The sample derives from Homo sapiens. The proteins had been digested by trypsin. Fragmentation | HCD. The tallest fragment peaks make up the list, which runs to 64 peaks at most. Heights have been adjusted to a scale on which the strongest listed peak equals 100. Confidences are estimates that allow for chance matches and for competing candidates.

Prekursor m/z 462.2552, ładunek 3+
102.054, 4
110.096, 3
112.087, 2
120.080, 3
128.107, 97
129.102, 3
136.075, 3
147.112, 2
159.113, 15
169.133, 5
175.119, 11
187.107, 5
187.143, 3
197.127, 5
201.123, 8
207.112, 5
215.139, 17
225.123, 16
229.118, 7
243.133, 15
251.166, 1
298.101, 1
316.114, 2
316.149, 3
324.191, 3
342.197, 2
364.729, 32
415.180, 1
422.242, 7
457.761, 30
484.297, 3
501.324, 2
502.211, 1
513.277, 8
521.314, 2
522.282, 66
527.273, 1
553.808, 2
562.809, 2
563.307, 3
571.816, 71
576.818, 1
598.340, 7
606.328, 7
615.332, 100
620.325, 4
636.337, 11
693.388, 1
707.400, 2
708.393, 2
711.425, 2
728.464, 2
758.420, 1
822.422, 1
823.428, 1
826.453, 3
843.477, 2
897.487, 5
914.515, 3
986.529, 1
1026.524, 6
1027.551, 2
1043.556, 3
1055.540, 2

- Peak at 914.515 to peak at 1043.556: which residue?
  A gap of 129.041 fits glutamate (E), residue mass 129.043.

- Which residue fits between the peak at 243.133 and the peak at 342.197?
  A difference of 99.064 is observed; it matches valine (V), residue mass 99.068.

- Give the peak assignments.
  175.119 [y1]; 501.324 [y4]; 251.166 [y4^2]; 364.729 [y6^2]; 843.477 [y7]; 422.242 [y7^2]; 914.515 [y8]; 457.761 [y8^2]; 1043.556 [y9]; 522.282 [y9^2]; 571.816 [y10^2]; 615.332 [y11^2]; 243.133 [b2]; 342.197 [b3]; 484.297 [y4-NH3]; 598.340 [y5-NH3]; 711.425 [y6-NH3]; 826.453 [y7-NH3]; 897.487 [y8-NH3]; 1026.524 [y9-NH3]; 513.277 [y9-H2O^2]; 562.809 [y10-H2O^2]; 563.307 [y10-NH3^2]; 606.328 [y11-H2O^2]; 225.123 [b2-H2O]; 324.191 [b3-H2O]; 128.107 [a1]; 215.139 [a2]; 159.113 [int SV-CO]; 187.107 [int SV]; 201.123 [int VE-CO]; 229.118 [int VE]; 298.101 [int EAD-H2O]; 316.114 [int EAD]; 316.149 [int SVE]; 415.180 [int VEAD]; 102.054 [imm. E]; 112.087 [imm. R-NH3]

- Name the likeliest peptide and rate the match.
  1. (ac)-LSVEADINGLRR (near certain)

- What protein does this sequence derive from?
  Keratin, type I cytoskeletal 17 (KRT17, Q04695), residues 181 to 192.